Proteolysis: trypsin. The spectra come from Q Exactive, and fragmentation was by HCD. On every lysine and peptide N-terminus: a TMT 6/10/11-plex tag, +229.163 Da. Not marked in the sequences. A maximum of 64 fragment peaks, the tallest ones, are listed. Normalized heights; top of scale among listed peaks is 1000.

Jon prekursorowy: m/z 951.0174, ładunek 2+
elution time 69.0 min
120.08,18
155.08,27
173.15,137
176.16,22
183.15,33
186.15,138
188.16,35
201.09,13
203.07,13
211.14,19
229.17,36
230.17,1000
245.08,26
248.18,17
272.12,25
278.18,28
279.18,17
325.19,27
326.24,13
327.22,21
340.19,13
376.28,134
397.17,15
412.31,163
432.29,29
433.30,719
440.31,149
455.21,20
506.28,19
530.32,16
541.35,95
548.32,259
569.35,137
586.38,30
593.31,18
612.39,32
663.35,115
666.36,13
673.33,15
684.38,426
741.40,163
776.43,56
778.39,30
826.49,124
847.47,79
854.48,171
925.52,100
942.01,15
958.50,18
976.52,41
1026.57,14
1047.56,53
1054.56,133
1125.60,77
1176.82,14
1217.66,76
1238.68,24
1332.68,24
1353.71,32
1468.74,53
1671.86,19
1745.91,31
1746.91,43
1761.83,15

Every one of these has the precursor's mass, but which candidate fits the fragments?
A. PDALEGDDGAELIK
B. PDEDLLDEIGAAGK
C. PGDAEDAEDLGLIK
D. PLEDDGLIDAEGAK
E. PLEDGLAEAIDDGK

The answer is E, PLEDGLAEAIDDGK. A count of matched b and y ions gives 2 for A, 4 for B, 3 for C, 7 for D and 22 for E.

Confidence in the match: 99%
Assigned peaks: int AE at 201.09 | intact tag at 230.17 | int ED at 245.08 | int AEA at 272.12 | b1 at 327.22 | y1 at 376.28 | a2 at 412.31 | y2 at 433.30 | b2 at 440.31 | y3-H2O at 530.32 | a3 at 541.35 | y3 at 548.32 | b3 at 569.35 | y4 at 663.35 | b4-H2O at 666.36 | b4 at 684.38 | b5 at 741.40 | y5 at 776.43 | a6 at 826.49 | y6 at 847.47 | b6 at 854.48 | b7 at 925.52 | p-H2O++ at 942.01 | y7-H2O at 958.50 | y7 at 976.52 | a8 at 1026.57 | y8 at 1047.56 | b8 at 1054.56 | b9 at 1125.60 | y10 at 1217.66 | b10 at 1238.68 | y11 at 1332.68 | b11 at 1353.71 | b12 at 1468.74